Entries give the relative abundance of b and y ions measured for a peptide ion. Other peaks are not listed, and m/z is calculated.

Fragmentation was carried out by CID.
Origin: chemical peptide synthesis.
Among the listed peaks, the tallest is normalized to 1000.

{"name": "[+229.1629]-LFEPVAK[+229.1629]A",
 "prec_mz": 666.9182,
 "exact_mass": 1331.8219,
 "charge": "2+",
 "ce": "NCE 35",
 "peakList": [[343.254, 260, "b1"], [447.313, 110, "y2"], [490.323, 230, "b2"], [518.350, 130, "y3"], [617.418, 40, "y4"], [619.365, 770, "b3"], [622.394, 470, "b7^2"], [714.471, 1000, "y5"], [716.418, 40, "b4"], [815.486, 90, "b5"], [843.514, 200, "y6"], [886.524, 70, "b6"], [990.582, 510, "y7"]]}

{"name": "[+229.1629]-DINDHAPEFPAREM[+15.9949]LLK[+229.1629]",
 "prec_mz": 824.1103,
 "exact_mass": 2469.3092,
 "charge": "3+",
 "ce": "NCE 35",
 "peakList": [[345.197, 67, "b1"], [376.276, 133, "y1"], [602.444, 67, "y3"], [675.394, 533, "y9^2"], [687.351, 600, "b4"], [788.442, 533, "y11^2"], [796.905, 1000, "b12^2"], [861.426, 400, "b13^2"], [878.522, 133, "y5"], [892.490, 800, "y13^2"], [895.447, 133, "b6"], [950.003, 67, "y14^2"], [1007.025, 67, "y15^2"], [1063.567, 67, "y16^2"], [1121.542, 267, "b8"]]}

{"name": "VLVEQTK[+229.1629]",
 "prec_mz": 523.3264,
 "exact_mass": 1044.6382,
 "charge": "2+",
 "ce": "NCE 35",
 "peakList": [[213.160, 357, "b2"], [312.228, 326, "b3"], [367.716, 163, "y4^2"], [376.276, 959, "y1"], [417.250, 1000, "y5^2"], [441.271, 449, "b4"], [473.792, 184, "y6^2"], [477.323, 969, "y2"], [569.329, 398, "b5"], [605.382, 643, "y3"], [670.377, 377, "b6"], [734.425, 714, "y4"], [833.493, 286, "y5"]]}